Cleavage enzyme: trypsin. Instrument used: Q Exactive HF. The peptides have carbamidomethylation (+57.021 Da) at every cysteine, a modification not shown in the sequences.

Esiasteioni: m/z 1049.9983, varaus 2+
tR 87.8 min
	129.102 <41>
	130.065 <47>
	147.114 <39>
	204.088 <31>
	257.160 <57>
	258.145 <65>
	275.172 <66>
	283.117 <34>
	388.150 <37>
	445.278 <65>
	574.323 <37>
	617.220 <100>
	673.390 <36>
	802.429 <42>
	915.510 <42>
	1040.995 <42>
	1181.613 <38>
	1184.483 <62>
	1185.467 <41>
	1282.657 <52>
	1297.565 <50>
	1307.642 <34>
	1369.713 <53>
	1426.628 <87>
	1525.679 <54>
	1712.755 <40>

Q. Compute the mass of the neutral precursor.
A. From (m/z − 1.00728) × 2 we get 2097.982 Da.

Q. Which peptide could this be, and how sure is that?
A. (pyro)-QFENDLSTHELEVEGIQK [very strong]

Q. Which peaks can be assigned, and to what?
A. y_1-H2O at 129.102, y_1 at 147.114, y_2-H2O at 257.160, y_2-NH3 at 258.145, y_2 at 275.172, b_3 at 388.150, y_4 at 445.278, y_5 at 574.323, b_5 at 617.220, y_6 at 673.390, y_7 at 802.429, y_8 at 915.510, prec-H2O++ at 1040.995, y_10 at 1181.613, b_10 at 1184.483, y_11 at 1282.657, b_11 at 1297.565, y_12 at 1369.713, b_12 at 1426.628, b_13 at 1525.679